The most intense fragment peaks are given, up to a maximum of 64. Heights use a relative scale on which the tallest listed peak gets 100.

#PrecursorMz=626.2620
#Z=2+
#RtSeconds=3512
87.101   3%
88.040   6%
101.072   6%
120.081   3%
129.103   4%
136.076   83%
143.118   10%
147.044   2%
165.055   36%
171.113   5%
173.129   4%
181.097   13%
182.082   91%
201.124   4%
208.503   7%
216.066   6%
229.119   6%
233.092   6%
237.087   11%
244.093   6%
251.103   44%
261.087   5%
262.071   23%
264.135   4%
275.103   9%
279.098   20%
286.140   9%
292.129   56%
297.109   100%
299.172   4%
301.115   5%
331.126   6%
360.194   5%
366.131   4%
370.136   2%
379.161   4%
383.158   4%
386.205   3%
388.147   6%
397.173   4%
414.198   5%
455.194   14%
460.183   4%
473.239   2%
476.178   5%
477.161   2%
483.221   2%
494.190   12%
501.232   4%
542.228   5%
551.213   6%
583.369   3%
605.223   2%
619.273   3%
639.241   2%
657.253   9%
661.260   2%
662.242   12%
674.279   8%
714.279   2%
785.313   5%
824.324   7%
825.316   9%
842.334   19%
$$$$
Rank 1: YQYSDQGIDY (99%)
PTMs: none
Intensity explained: 74%
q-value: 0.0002
Protein: Calponin-3 (CNN3, Q15417)
Protein positions: 320-329
Taxon: Homo sapiens
Measured neutral mass: 1250.509 Da
Stretches of unproven order: Y1-Q2
Peak identities: 182.082 y1, 297.109 y2, 292.129 b2, 455.194 b3, 542.228 b4, 657.253 b5, 785.313 b6, 842.334 b7, 279.098 y2-H2O, 275.103 b2-NH3, 639.241 b5-H2O, 824.324 b7-H2O, 264.135 a2, 143.118 internal GI-CO, 171.113 internal GI, 201.124 internal ID-CO, 229.119 internal ID, 233.092 internal YS-H2O, 244.093 internal DQ, 251.103 internal YS, 286.140 internal GID, 299.172 internal QGI, 301.115 internal DQG, 331.126 internal SDQ, 366.131 internal YSD, 379.161 internal QYS, 388.147 internal SDQG, 414.198 internal DQGI, 494.190 internal QYSD, 88.040 imm. D, 101.072 imm. Q, 136.076 imm. Y

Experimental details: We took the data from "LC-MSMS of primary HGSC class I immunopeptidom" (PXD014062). Taxon: Homo sapiens. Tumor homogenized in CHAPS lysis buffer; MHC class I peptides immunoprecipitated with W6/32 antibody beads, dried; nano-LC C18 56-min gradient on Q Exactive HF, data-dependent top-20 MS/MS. Recorded for this sample: material: ovarian tumor tissue; clinical group: high-grade serous ovarian carcinoma; extract: MHC class I immunoprecipitated peptides (W6/32). The peptides under study were measured in the absence of a protease digestion step. Which instrument? Q Exactive HF.